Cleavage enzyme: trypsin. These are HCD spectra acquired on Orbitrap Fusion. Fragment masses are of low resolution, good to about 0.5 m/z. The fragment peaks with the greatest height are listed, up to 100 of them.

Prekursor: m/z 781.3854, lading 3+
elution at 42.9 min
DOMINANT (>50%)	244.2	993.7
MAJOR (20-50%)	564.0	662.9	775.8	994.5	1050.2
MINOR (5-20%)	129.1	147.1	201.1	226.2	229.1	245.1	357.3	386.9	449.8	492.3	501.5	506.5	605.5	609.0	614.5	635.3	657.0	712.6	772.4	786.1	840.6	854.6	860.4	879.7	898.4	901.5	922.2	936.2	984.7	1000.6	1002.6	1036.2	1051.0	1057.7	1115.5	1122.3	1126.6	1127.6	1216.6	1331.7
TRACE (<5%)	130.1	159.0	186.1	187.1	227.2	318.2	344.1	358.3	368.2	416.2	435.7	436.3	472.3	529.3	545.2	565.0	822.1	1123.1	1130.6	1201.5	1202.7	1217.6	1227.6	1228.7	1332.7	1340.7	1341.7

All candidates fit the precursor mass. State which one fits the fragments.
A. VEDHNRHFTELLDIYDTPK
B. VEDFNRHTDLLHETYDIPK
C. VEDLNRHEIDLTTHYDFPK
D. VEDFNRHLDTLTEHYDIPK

VEDFNRHLDTLTEHYDIPK, listed as D.

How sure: near certain, 99%
Assigned peaks: {"129.1": "y1-H2O", "147.1": "y1", "201.1": "a2", "226.2": "y2-H2O", "229.1": "b2", "244.2": "y2", "318.2": "y5++", "344.1": "b3", "357.3": "y3", "358.3": "y3 M+1", "386.9": "y6++", "449.8": "b7++", "472.3": "y4", "506.5": "b8++", "564.0": "b9++", "605.5": "b10-H2O++", "609.0": "y10++", "614.5": "b10++", "635.3": "y5", "662.9": "b16+++", "712.6": "b12-H2O++", "772.4": "y6", "775.8": "parent-H2O+++", "786.1": "b13++", "854.6": "b14++", "860.4": "y14-H2O++", "898.4": "b7", "901.5": "y7", "936.2": "b15++", "984.7": "b16-H2O++", "993.7": "b16++", "1002.6": "y8", "1050.2": "b17++", "1057.7": "y17++", "1115.5": "y9", "1122.3": "y18++", "1126.6": "b9", "1127.6": "b9 M+1", "1216.6": "y10", "1217.6": "y10 M+1", "1227.6": "b10", "1228.7": "b10 M+1", "1331.7": "y11", "1332.7": "y11 M+1", "1340.7": "b11", "1341.7": "b11 M+1"}